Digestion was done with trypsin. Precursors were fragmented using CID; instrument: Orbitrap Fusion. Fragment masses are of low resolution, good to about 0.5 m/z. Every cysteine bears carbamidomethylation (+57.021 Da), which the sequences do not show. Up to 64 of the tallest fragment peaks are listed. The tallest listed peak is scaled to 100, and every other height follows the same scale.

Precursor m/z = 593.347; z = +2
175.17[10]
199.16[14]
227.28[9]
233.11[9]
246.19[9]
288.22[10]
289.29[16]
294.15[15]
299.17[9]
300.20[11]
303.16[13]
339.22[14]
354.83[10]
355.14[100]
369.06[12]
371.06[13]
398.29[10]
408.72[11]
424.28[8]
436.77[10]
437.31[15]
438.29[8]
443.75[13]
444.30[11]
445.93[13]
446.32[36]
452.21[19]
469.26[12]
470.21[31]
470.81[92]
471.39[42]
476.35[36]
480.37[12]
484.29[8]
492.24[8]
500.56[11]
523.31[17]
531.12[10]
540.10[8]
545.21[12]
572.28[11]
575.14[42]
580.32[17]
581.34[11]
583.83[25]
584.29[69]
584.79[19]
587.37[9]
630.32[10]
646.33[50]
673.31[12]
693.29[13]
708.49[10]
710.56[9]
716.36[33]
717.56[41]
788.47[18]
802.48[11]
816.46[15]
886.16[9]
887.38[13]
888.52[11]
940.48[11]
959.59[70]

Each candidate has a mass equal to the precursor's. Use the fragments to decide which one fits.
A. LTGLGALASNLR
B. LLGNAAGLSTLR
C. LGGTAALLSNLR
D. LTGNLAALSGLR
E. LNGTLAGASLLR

B - LLGNAAGLSTLR. Looking at matched b and y ions, we get 3 for A, 14 for B, 4 for C, 3 for D and 2 for E.

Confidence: very strong, 99%
Explained peaks:
175.17,y1
199.16,a2
227.28,b2
288.22,y2
398.29,b4
469.26,b5
476.35,y4
480.37,y10++
523.31,b6-NH3
580.32,b7-NH3
584.29,prec-H2O++
646.33,y6
710.56,b8
717.56,y7
788.47,y8
959.59,y10